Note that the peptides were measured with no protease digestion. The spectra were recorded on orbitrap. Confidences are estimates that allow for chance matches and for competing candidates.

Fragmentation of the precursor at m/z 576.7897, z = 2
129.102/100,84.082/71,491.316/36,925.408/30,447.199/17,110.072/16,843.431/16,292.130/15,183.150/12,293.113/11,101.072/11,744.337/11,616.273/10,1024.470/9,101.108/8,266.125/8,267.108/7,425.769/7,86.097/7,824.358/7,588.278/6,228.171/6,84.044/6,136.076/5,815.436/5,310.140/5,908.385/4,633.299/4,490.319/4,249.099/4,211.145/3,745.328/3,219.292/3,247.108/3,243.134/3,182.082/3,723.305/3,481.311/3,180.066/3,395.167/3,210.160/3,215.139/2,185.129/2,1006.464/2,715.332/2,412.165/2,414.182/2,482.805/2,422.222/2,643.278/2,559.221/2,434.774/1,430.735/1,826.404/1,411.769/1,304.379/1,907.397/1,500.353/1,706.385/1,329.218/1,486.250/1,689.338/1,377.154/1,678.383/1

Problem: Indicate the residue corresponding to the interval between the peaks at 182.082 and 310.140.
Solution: The match is glutamine (Q): gap 128.058, residue mass 128.059.

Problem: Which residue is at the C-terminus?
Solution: Y, tyrosine.

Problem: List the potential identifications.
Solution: KVTTFEHQY [99%]

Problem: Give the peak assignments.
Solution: 84.044 is imm E-18; 84.082 is imm K-17; 101.072 is imm Q; 101.108 is a_1; 110.072 is imm H; 136.076 is imm Y; 182.082 is y_1; 210.160 is b_2-18; 211.145 is b_2-17; 228.171 is b_2; 292.130 is y_2-18; 293.113 is y_2-17; 310.140 is y_2; 329.218 is b_3; 377.154 is internal EHQ-18; 395.167 is internal EHQ; 422.222 is b_7^2; 447.199 is y_3; 486.250 is b_8^2; 559.221 is y_4-17; 678.383 is a_6; 689.338 is b_6-17; 706.385 is b_6; 723.305 is y_5; 815.436 is a_7; 824.358 is y_6; 826.404 is b_7-17; 843.431 is b_7; 907.397 is y_7-18; 908.385 is y_7-17; 925.408 is y_7; 1006.464 is y_8-18; 1024.470 is y_8

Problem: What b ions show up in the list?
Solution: b2, b3, b6, b7 and b8.